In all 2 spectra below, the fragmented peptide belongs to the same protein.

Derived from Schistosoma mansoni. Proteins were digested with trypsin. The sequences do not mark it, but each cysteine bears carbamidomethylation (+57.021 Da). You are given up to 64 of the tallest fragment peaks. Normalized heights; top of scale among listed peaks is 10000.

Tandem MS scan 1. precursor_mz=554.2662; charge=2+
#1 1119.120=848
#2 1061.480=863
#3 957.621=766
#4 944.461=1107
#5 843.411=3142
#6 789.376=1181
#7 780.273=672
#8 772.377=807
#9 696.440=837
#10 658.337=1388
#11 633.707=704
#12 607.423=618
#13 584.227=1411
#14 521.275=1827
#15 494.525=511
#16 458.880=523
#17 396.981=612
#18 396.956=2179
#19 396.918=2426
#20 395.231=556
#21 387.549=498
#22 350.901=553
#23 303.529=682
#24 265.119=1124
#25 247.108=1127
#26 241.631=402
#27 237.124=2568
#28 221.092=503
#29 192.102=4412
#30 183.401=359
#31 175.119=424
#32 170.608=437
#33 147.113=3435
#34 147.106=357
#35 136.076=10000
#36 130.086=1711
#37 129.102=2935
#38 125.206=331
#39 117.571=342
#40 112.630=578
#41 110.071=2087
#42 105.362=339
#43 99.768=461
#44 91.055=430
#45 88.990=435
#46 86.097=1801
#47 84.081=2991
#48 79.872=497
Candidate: YTANHCTIK, firm, 99%
Fragment assignments: 84.08 = K-NH3 immonium; 86.10 = L/I immonium; 110.07 = H immonium; 129.10 = y1-H2O; 130.09 = y1-NH3; 136.08 = Y immonium; 147.11 = y1; 237.12 = a2; 247.11 = b2-H2O; 265.12 = b2; 521.28 = y4; 658.34 = y5; 772.38 = y6; 843.41 = y7; 944.46 = y8

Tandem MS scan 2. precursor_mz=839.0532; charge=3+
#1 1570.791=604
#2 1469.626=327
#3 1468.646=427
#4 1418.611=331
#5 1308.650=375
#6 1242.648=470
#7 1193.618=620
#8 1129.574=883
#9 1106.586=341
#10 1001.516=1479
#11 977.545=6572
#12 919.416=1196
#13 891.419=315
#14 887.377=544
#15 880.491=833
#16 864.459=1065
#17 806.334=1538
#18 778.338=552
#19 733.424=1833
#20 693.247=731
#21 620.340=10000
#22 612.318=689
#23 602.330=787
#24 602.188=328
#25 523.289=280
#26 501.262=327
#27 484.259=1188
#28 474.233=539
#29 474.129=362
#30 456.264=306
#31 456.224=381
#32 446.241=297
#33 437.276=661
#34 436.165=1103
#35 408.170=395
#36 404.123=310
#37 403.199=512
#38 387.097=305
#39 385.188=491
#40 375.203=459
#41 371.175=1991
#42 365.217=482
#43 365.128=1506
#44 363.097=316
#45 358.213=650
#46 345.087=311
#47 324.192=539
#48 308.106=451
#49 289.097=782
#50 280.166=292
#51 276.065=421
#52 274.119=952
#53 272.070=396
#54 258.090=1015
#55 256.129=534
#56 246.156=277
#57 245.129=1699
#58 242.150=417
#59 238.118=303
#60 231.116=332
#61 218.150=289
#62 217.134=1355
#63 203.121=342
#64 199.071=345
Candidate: FCGAPCLIQCDSEPFLPGTFAK, firm, 99%
Fragment assignments: 217.13 = internal-PF-CO; 218.15 = y2; 238.12 = internal-PGT-H2O; 242.15 = internal-IQ; 245.13 = internal-PF; 256.13 = internal-PGT; 258.09 = internal-PC; 276.07 = internal-CD; 289.10 = internal-QC; 308.11 = b2; 345.09 = internal-CDS-H2O; 358.21 = y7-H2O^2; 363.10 = internal-CDS; 365.13 = b3; 365.22 = y3; 371.18 = internal-PCL; 403.20 = internal-PGTF; 404.12 = internal-QCD; 408.17 = a4; 436.17 = b4; 474.23 = internal-PGTFA; 484.26 = internal-PCLI; 523.29 = y5; 602.33 = y6-H2O; 612.32 = internal-PCLIQ; 620.34 = y6; 693.25 = b6; 733.42 = y7; 778.34 = a7; 806.33 = b7; 880.49 = y8; 891.42 = a8; 919.42 = b8; 977.55 = y9; 1106.59 = y10; 1193.62 = y11; 1308.65 = y12

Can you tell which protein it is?
Agenet-like domain-containing protein (A0A3Q0KGB7).

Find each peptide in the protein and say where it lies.
YTANHCTIK (33-41), FCGAPCLIQCDSEPFLPGTFAK (250-271).

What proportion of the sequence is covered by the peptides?
31 of 799 residues covered (4%).